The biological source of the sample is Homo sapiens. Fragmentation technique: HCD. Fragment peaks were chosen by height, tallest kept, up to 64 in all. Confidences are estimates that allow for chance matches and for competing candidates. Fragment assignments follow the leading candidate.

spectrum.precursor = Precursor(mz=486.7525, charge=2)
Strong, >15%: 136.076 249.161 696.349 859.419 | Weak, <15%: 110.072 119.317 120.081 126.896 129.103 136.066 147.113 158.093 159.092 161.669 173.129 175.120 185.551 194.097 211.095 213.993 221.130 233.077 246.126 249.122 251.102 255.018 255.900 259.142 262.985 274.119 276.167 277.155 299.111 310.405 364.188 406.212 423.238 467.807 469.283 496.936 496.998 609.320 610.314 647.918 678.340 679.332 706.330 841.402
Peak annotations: y5 (696.35), imm(Y) (136.08), a2 (249.16), y6 (859.42), y4 (609.32), y3 (423.24), y1 (175.12), b2 (277.16), y6-H2O (841.40), internal SW (274.12), imm(F) (120.08), y5-H2O (678.34), b5-H2O (679.33), b3 (364.19), b2-H2O (259.14), y2 (276.17), y3-NH3 (406.21), internal SW-CO (246.13), imm(W) (159.09), y1-NH3 (158.09), internal YS (251.10)
Matches:
  IYSWFTR (99%)
Theoretical neutral mass: 971.4865 Da
Backbone bonds with an ion: 6 of 6
Taxon: Homo sapiens
Observed mass: 971.490 Da
Order not shown by the fragments: none